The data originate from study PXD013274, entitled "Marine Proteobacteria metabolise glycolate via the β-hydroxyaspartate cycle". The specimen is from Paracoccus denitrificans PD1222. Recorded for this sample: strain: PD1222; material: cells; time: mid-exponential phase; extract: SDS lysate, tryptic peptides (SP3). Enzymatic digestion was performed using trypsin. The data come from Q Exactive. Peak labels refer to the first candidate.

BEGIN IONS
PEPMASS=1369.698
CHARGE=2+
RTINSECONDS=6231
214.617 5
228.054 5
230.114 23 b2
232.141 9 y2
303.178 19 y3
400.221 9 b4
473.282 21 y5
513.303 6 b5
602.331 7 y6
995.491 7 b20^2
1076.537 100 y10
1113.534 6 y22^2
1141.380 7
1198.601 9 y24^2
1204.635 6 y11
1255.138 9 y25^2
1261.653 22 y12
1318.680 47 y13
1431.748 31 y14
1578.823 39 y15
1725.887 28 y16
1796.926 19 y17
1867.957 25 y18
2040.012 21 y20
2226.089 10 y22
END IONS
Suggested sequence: TQLGLGEGDAAFFLGGKPETFEAVAGR
Match confidence: confident, 99%
Modifications: none; Chemical formula: C123H188N32O39; Bonds covered: 19 of 26; Protein match: Aspartate--tRNA(Asp/Asn) ligase (aspS, A1B431); Measured neutral mass: 2737.381 Da; Stretches of unproven order: T1-Q2, G6-E7, G8-D9, P18-T20, A23-V24, G26-R27